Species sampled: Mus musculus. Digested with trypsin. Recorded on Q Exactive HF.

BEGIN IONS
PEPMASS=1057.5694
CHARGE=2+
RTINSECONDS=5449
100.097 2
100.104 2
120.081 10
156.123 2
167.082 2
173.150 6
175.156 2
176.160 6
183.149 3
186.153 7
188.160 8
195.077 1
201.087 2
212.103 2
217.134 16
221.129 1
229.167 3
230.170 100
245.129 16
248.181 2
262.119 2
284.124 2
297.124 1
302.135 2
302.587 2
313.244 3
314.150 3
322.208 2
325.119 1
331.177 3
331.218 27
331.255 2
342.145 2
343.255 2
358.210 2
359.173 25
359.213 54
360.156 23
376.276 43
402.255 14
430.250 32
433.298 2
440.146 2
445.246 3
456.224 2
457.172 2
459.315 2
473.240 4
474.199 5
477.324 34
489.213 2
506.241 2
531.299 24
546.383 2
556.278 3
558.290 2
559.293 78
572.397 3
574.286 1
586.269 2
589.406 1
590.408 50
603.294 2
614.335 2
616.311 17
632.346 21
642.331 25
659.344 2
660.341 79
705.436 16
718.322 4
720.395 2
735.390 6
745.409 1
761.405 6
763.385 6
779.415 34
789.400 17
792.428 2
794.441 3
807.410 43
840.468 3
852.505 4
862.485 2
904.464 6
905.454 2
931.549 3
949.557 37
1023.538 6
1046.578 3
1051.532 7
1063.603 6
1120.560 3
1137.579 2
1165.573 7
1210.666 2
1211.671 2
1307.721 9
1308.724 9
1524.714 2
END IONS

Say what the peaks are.
y1 +K(+229.16) = 376.276; y2 +T = 477.324; y3 +L = 590.408; y4 +D = 705.436; y5 +F = 852.505; y6 +P = 949.557; y7 +N = 1063.603; y8 +F = 1210.666; y9 +P = 1307.721; b1 +(+229.16)-E = 359.213; b2 +A = 430.250; b3 +E = 559.293; b4 +T = 660.341; b5 +F = 807.410; b6 +P = 904.464; b7 +F = 1051.532; b8 +N = 1165.573; b11 +PFD = 1524.714; y2-H2O = 459.315; y3-H2O = 572.397; y6-H2O = 931.549; y7-NH3 = 1046.578; b4-H2O = 642.331; b5-H2O = 789.400; a1 = 331.218; a2 = 402.255; a3 = 531.299; a4 = 632.346; a5 = 779.415; a7 = 1023.538; a8 = 1137.579; internal AE = 201.087; internal NP = 212.103; internal FP-CO = 217.134; internal FP = 245.129; internal FN = 262.119; internal AET-H2O = 284.124; internal AET = 302.135; internal PFN = 359.173; internal PFD = 360.156; internal PFNP = 456.224; internal PFDL = 473.240; internal NPFD = 474.199; internal FPFN = 506.241; internal PFDLT = 574.286; internal PFNPF = 603.294; internal PFNPFD = 718.322; imm. F = 120.081; cleaved tag = 230.170; y8 isotope = 1211.671; y9 isotope = 1308.724

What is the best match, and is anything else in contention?
(+229.16)-EAETFPFNPFDLTK(+229.16)
Est. probability: 0.99

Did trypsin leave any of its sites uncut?
Zero missed sites.

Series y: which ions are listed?
y1, y2, y3, y4, y5, y6, y7, y8 and y9.